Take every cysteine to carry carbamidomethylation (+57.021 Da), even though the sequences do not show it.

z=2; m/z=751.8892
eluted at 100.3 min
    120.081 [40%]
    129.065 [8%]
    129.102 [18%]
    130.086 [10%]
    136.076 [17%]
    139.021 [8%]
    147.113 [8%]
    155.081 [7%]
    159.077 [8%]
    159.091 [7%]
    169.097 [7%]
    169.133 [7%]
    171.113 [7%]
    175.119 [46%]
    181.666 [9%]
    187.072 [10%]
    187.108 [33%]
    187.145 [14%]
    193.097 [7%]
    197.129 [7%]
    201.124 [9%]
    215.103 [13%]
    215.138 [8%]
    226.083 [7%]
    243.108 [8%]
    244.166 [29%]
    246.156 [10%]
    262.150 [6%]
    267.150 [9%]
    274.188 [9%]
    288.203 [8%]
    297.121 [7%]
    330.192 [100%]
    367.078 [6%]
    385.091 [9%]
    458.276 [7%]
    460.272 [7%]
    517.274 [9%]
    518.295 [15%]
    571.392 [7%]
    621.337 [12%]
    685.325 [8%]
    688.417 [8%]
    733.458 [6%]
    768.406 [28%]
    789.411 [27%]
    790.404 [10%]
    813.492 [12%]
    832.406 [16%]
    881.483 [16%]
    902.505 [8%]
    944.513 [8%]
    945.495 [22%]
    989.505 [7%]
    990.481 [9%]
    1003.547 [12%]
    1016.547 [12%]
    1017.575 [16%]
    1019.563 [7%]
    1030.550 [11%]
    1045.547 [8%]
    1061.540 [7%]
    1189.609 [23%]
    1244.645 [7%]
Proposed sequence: DVVGETLGVDLTER, probability 99%
Elemental formula: C63H107N17O25
Calculated monoisotopic mass: 1501.7624 Da
Backbone bonds with an ion: 7 of 13
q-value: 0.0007
Species: Mycobacterium tuberculosis
Order taken from the database: D1-V2, G4-E5, G8-D10, L11-E13
Fragment assignments: 175.119 = y1; 187.108 = a2; 215.103 = b2; 518.295 = y4; 789.411 = y7; 902.505 = y8; 1003.547 = y9; 1189.609 = y11

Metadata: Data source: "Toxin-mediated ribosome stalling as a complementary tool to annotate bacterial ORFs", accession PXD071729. Material from Mycobacterium tuberculosis H37Rv was analysed. Cleavage enzyme: trypsin. What were the spectra measured on? Orbitrap Eclipse.